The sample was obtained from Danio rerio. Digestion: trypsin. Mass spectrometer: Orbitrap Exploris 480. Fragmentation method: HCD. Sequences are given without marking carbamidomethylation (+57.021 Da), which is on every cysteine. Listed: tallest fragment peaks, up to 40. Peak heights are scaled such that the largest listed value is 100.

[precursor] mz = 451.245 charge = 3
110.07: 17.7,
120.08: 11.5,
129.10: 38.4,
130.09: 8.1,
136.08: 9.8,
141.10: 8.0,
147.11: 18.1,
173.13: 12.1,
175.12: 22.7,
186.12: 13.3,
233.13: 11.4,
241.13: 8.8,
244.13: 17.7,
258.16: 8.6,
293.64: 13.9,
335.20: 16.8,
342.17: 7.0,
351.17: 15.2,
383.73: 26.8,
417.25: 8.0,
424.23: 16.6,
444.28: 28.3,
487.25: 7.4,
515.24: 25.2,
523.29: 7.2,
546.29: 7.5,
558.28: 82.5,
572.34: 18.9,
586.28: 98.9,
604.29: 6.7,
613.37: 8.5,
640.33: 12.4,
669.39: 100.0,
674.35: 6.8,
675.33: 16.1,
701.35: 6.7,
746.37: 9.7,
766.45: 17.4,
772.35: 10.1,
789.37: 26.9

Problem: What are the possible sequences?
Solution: TRPCAPPGAPTVK
ID confidence: 99%

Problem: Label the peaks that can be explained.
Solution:
147.11  y1
444.28  y4
572.34  y6
669.39  y7
335.20  y7²⁺
766.45  y8
383.73  y8²⁺
258.16  b2
515.24  b4
586.28  b5
293.64  b5²⁺
342.17  b6²⁺
129.10  y1-H2O
130.09  y1-NH3
241.13  b2-NH3
487.25  a4
558.28  a5
523.29  int. PGAPTV